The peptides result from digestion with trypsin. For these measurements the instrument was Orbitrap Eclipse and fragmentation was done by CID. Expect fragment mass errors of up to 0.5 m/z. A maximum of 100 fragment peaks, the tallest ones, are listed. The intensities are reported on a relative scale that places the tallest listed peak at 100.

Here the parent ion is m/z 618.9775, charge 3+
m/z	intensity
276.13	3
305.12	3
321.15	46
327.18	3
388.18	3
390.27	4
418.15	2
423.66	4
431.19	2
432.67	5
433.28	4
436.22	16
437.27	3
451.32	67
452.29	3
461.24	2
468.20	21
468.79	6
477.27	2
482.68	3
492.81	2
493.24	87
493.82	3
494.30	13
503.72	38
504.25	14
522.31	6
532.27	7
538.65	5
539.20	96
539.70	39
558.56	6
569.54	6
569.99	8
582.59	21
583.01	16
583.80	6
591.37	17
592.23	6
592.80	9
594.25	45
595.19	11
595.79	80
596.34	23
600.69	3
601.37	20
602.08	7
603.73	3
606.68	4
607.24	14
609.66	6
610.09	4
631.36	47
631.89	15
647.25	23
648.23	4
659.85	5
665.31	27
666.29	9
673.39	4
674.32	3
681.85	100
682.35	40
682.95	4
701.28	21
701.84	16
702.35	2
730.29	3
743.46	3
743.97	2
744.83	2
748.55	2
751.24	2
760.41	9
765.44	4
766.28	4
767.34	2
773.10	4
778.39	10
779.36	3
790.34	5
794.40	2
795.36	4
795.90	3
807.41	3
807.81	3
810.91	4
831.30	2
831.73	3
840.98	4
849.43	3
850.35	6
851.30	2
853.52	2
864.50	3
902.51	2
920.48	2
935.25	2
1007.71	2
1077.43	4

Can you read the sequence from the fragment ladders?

For precursor m/z 618.9775 and charge 3+: neutral mass 1853.911 Da.

y ladder, read from the C-terminal end, beginning with water plus a proton (19.018):
y2 276.13: +257.11 = a gap that could be A + W, or C(+57.02) + P, or E + Q, or R + T
y3 436.22: +160.09 = C(+57.02)
y4 493.24: +57.02 = G
y5 594.25: +101.01 = T
y6 665.31: +71.06 = A
y7 778.39: +113.08 = L/I
y8 849.43: +71.04 = A
y9 920.48: +71.05 = A
Delta mass, final y ion to intact peptide (MH+): 934.44 = an unassigned stretch

b series, read from the N-terminus, starting from a proton (1.007):
b? 751.24: +750.23 = an unassigned stretch
b? 864.50: +113.26 = L/I
b? 1077.43: +212.93 = a gap that could be G + R, or N + V

From b 864.50, y 920.48 and the neutral mass: 70.95 = A

The steps fix <750.23>LAAALATGC(+57.02)<257.11>, where a mass stands for residues that they leave open. L is written for L/I.

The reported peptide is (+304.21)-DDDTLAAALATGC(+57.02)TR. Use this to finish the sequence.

Gap 750.23 -> (+304.21)-DDDT (750.336)
Gap 257.11 -> TR (257.149)
Total: 1853.911 Da calculated, 1853.911 Da from the precursor.

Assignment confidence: 99%
Explained peaks: 276.13 [y2], 436.22 [y3], 493.24 [y4], 594.25 [y5], 665.31 [y6], 778.39 [y7], 849.43 [y8], 920.48 [y9], 751.24 [b4], 864.50 [b5], 503.72 [b7++], 1077.43 [b8], 539.20 [b8++], 595.79 [b9++], 631.36 [b10++], 681.85 [b11++], 647.25 [y6-H2O], 760.41 [y7-H2O], 701.28 [b12-H2O++], 437.27 [y3 M+1], 595.19 [y5 M+1], 648.23 [y6-H2O M+1], 666.29 [y6 M+1], 779.36 [y7 M+1]